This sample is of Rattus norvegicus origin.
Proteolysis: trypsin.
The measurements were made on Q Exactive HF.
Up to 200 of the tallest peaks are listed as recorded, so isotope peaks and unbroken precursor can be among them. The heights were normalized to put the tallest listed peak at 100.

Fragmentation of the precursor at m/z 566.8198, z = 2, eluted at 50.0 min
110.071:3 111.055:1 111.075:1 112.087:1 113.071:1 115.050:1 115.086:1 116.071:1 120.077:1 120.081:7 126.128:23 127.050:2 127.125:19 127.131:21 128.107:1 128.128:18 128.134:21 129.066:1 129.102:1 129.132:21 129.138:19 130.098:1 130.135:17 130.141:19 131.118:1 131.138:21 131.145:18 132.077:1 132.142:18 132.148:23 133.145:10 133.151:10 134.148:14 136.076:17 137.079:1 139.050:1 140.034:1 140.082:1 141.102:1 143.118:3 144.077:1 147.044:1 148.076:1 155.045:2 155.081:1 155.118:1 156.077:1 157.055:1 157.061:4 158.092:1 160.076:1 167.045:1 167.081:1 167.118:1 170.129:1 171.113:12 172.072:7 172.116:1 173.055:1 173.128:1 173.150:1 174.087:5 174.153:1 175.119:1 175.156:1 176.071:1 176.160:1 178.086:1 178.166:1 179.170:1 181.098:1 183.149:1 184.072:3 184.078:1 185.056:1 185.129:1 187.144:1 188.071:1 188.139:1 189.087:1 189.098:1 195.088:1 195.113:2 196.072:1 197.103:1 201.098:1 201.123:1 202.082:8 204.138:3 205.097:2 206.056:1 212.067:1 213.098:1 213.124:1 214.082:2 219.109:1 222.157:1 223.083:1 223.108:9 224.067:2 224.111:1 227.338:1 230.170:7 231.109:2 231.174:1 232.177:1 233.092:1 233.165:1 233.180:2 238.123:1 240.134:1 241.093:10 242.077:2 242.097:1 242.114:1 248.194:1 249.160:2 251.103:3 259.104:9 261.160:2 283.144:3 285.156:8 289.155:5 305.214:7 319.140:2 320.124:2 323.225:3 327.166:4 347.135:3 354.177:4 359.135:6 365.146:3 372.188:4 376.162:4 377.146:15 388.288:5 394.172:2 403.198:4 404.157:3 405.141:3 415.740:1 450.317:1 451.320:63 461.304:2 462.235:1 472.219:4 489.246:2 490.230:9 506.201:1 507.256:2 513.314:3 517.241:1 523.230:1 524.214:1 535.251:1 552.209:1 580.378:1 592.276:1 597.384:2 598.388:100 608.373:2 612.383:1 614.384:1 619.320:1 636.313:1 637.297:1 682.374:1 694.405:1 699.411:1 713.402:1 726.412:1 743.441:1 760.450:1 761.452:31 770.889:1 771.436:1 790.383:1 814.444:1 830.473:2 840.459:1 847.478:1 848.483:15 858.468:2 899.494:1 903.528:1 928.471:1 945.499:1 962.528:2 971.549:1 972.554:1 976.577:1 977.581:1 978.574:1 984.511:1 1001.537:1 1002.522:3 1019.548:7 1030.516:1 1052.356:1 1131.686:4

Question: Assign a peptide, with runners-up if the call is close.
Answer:
#1 IGNSYFK[+304.2071]: confident, 99%

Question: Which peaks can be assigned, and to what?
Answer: 598.388 (y2), 451.320 (y1), 761.452 (y3), 132.148 (reporter ion), 126.128 (reporter ion), 128.134 (reporter ion), 131.138 (reporter ion), 127.131 (reporter ion), 129.132 (reporter ion), 129.138 (reporter ion), 127.125 (reporter ion), 130.141 (reporter ion), 131.145 (reporter ion), 128.128 (reporter ion), 132.142 (reporter ion), 136.076 (imm(Y)), 130.135 (reporter ion), 848.483 (y4), 134.148 (reporter ion), 171.113 (b2), 133.151 (reporter ion), 241.093 (int. GNS-H2O), 133.145 (reporter ion), 223.108 (int. SY-CO), 259.104 (int. GNS), 285.156 (b3), 202.082 (int. NS), 1019.548 (y6), 172.072 (int. GN), 120.081 (imm(F)), 305.214 (cleaved tag), 174.087 (int. NS-CO), 354.177 (b4-H2O), 372.188 (b4), 365.146 (int. NSY), 251.103 (int. SY), 1002.522 (y6-NH3), 184.072 (int. NS-H2O), 347.135 (int. NSY-H2O), 143.118 (a2), 830.473 (y4-H2O), 962.528 (y5), 507.256 (a5), 580.378 (y2-H2O), 415.740 (y4-H2O 2+), 945.499 (y5-NH3), 743.441 (y3-H2O), 517.241 (b5-H2O), 233.092 (int. SY-H2O), 1001.537 (y6-H2O), 535.251 (b5), 144.077 (int. GN-CO), 137.079 (imm(Y) M+1), 242.097 (int. GNS-H2O M+1), 172.116 (b2 M+1), 224.111 (int. SY-CO M+1)

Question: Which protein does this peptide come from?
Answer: Stress-induced-phosphoprotein 1 (Stip1, O35814), residues 306 to 312.

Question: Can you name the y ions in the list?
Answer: y1, y2, y3, y4, y5 and y6.

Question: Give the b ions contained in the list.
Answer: b2, b3, b4 and b5.